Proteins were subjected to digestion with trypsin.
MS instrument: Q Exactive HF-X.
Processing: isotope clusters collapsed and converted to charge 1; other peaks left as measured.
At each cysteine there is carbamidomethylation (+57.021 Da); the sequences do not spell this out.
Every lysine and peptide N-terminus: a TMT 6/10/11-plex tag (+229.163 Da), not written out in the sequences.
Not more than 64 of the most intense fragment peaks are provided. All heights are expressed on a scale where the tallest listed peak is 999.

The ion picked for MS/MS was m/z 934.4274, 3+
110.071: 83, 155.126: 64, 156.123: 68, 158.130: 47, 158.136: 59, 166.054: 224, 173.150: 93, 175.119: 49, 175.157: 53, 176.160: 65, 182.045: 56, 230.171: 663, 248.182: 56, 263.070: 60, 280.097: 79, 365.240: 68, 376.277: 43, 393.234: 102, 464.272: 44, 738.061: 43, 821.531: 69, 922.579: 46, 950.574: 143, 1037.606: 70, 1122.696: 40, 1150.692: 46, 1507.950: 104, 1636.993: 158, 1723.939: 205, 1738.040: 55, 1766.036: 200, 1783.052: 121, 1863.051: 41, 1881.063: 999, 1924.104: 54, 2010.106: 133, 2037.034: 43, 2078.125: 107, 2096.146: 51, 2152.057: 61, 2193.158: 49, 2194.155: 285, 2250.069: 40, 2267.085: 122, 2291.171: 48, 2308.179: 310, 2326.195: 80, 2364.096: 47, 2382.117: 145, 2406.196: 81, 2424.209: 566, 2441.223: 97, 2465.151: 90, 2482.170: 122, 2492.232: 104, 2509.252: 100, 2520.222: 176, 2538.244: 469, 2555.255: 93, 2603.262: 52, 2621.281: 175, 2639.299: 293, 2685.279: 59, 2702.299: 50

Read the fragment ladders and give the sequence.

Precursor record: m/z 934.4274 | charge 3+ | neutral mass 2800.260 Da.

b ions, from the N-terminus, starting at a proton (1.007):
b1 393.234: +392.227 = Y with the terminal +229.16
b2 464.272: +71.038 = A
b3 821.531: +357.259 = K(+229.16)
b4 950.574: +129.043 = E
b5 1037.606: +87.032 = S
b6 1150.692: +113.086 = L/I
b7 1507.950: +357.258 = K(+229.16)
b8 1636.993: +129.043 = E
b9 1766.036: +129.043 = E
b10 1881.063: +115.027 = D
b11 2010.106: +129.043 = E
Remainder from the last b ion to MH+ minus water: 773.15 = a stretch of undetermined residues

What the steps support is YAKESLKEEDE<773.15>; they leave the rest open. Mass does not tell L from I, so L stands for either.

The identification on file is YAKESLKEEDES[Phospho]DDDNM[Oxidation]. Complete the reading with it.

The gap of 773.15 is S[Phospho]DDDNM[Oxidation], calculated 773.158.
The whole peptide comes to 2800.261 Da, against 2800.260 measured.

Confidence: 0.99
Annotation:
* 166.054 = y(1)
* 280.097 = y(2)
* 393.234 = b(1)
* 464.272 = b(2)
* 821.531 = b(3)
* 950.574 = b(4)
* 1037.606 = b(5)
* 1150.692 = b(6)
* 1507.950 = b(7)
* 1636.993 = b(8)
* 1766.036 = b(9)
* 1881.063 = b(10)
* 2010.106 = b(11)
* 263.070 = y(2)-17
* 1863.051 = b(10)-18
* 2194.155 = b(13)-98
* 2424.209 = b(15)-98
* 2538.244 = b(16)-98
* 365.240 = a(1)
* 922.579 = a(4)
* 1122.696 = a(6)
* 1738.040 = a(9)
* 230.171 = tag ion